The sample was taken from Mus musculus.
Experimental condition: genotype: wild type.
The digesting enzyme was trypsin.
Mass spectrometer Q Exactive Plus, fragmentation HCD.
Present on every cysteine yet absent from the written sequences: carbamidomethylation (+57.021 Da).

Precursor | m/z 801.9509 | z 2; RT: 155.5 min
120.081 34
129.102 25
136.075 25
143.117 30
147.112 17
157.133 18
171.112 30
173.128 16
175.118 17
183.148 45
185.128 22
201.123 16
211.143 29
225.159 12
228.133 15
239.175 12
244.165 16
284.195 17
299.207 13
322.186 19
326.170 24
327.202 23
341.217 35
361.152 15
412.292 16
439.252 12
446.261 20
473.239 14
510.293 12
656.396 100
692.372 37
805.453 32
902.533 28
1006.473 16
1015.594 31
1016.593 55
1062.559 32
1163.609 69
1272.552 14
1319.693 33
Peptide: GLIGVTCVFPIDLAK, 99%
Theoretical neutral mass: 1601.8851 Da; Error: +1.3 ppm; Bonds covered: 9 of 14; From protein: Mitochondrial glutamate carrier 1 (Slc25a22, Q9D6M3); Species: Mus musculus; Cleavage: one end was not made by the enzyme; Order not fixed by the main ion series: G1-L2, V8-F9, P10-I11, D12-A14
Fragment ions: y6 (656.396), y10 (1163.609), internal PI-CO (183.148), b4 (341.217), imm F (120.081), y12 (1319.693), y9 (1062.559), b2 (171.112), a2 (143.117), internal PI (211.143), y8 (902.533), y1-H2O (129.102), internal PID (326.170), internal LA (185.128), y4 (446.261), internal LA-CO (157.133), b3 (284.195), y1 (147.112), y2-NH3 (201.123), internal VTC (361.152), internal FPID (473.239), internal PIDLA (510.293), internal PIDL (439.252)